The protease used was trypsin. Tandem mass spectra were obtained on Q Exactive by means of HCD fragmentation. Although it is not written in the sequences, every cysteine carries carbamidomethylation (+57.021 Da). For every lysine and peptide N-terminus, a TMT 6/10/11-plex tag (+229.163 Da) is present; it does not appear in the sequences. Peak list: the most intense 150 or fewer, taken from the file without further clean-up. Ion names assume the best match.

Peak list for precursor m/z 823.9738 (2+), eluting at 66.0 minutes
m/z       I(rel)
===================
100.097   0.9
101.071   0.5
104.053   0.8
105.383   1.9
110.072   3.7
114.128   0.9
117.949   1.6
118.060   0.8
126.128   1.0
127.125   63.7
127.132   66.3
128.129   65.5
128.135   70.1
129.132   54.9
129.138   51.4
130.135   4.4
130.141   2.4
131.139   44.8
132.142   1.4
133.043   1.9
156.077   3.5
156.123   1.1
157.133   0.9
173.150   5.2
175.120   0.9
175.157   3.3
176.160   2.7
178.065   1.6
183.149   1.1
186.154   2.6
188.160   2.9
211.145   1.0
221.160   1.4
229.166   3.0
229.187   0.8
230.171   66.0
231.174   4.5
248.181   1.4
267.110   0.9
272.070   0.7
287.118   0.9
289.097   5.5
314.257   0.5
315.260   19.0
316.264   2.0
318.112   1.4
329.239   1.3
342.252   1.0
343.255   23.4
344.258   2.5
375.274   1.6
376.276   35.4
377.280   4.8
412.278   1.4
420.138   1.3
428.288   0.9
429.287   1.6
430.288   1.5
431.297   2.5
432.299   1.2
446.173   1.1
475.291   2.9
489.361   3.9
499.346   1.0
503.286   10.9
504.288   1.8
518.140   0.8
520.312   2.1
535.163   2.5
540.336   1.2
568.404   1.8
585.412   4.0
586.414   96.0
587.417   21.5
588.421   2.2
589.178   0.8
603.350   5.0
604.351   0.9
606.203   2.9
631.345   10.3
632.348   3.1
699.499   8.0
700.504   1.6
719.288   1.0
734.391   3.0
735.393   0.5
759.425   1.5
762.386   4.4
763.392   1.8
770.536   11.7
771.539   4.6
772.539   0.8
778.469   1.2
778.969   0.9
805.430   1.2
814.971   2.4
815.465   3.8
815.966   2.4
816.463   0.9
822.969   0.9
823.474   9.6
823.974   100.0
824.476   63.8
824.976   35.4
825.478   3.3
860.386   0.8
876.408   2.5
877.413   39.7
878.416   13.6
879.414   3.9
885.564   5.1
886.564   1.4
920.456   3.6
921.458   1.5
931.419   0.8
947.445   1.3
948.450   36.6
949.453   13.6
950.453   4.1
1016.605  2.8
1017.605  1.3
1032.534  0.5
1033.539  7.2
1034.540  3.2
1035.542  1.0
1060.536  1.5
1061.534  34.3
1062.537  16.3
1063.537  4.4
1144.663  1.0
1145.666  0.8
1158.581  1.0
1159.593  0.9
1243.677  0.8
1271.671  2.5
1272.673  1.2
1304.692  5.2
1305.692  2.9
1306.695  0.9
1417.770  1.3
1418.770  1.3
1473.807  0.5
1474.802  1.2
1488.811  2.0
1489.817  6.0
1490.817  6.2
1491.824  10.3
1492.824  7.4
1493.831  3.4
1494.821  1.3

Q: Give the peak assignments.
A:
  823.97 parent++
  586.41 y3
  128.14 tag reporter
  127.13 tag reporter
  230.17 whole tag
  128.13 tag reporter
  824.48 parent++ M+1
  127.13 tag reporter
  129.13 tag reporter
  129.14 tag reporter
  131.14 tag reporter
  877.41 b5
  948.45 b6
  376.28 y1
  824.98 parent++ M+2
  1061.53 b7
  343.26 b1
  587.42 y3 M+1
  315.26 a1
  1062.54 b7 M+1
  878.42 b5 M+1
  949.45 b6 M+1
  770.54 y5
  503.29 b2
  631.35 b3
  699.50 y4
  1033.54 a7
  289.10 int(CQ)
  1304.69 y9
  885.56 y6
  603.35 a3
  377.28 y1 M+1
  771.54 y5 M+1
  231.17 whole tag M+1
  130.14 tag reporter
  762.39 b4
  1063.54 b7 M+2
  950.45 b6 M+2
  879.41 b5 M+2
  489.36 y2
  815.47 parent-NH3++
  920.46 a6
  825.48 parent++ M+3
  1034.54 a7 M+1
  632.35 b3 M+1
  734.39 a4
  475.29 a2
  1305.69 y9 M+1
  1016.61 y7
  344.26 b1 M+1
  1271.67 b9
  535.16 int(CQMD)
  130.14 tag reporter
  814.97 parent-H2O++
  815.97 parent-NH3++ M+1
  588.42 y3 M+2
  316.26 a1 M+1
  133.04 imm C(cam)
  504.29 b2 M+1
  568.40 y3-H2O
  763.39 b4 M+1
  700.50 y4 M+1
  921.46 a6 M+1
  132.14 tag reporter M+1
  318.11 int(MDA)
  886.56 y6 M+1
  1017.61 y7 M+1
  420.14 int(CQM)
  1272.67 b9 M+1
  446.17 int(QMDA)
  183.15 int(IP-CO)
  1158.58 b8
  1144.66 y8
  211.15 int(IP)
  1035.54 a7 M+2
  126.13 tag reporter
  1306.70 y9 M+2
  604.35 a3 M+1
  1159.59 b8 M+1
  816.46 parent-NH3++ M+2
  931.42 b6-NH3
  860.39 b5-NH3
  1145.67 y8 M+1
  1243.68 a9
  104.05 imm M
  772.54 y5 M+2
  101.07 imm Q
  735.39 a4 M+1

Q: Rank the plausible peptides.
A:
1. ICQMDAIPLK: 0.99

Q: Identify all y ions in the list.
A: y1, y2, y3, y4, y5, y6, y7, y8 and y9.